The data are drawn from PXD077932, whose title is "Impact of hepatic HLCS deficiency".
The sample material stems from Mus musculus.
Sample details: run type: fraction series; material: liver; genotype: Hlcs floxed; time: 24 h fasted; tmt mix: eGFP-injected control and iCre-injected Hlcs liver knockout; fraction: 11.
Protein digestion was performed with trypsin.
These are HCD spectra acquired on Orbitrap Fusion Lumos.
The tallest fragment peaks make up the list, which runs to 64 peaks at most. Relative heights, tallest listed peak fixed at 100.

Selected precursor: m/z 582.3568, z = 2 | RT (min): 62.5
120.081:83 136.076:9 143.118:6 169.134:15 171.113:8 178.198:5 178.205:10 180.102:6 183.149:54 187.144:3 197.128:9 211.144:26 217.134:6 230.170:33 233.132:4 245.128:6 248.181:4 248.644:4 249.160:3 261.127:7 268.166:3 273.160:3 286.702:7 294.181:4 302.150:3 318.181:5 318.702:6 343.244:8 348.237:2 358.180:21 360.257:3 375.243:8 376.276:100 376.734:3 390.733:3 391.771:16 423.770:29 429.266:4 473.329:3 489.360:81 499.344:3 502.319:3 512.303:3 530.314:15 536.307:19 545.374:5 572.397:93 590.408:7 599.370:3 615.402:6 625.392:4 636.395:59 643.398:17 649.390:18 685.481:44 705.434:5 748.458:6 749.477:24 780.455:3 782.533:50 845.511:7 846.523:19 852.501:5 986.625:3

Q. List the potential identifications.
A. IGFPLM[Oxidation]IK[TMT6plex]
Estimated confidence: 0.99

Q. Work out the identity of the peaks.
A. 120.08 = imm(F) | 143.12 = a2 | 171.11 = b2 | 183.15 = int(PL-CO) | 211.14 = int(PL) | 217.13 = int(FP-CO) | 230.17 = cleaved tag | 233.13 = int(LM[Oxidation]-CO) | 245.13 = int(FP) | 261.13 = int(LM[Oxidation]) | 302.15 = int(GFP) | 318.18 = b3 | 343.24 = y4-CH4SO++ | 358.18 = int(PLM[Oxidation]) | 375.24 = y4++ | 376.28 = y1 | 391.77 = y5-CH4SO++ | 423.77 = y5++ | 489.36 = y2 | 572.40 = y3-CH4SO | 636.40 = y3 | 685.48 = y4-CH4SO | 749.48 = y4 | 782.53 = y5-CH4SO | 986.63 = y7-CH4SO

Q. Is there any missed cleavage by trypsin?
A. None present.

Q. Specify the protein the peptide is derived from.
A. Acetyl-CoA carboxylase 2 (Acacb, E9Q4Z2), residues 437 to 444.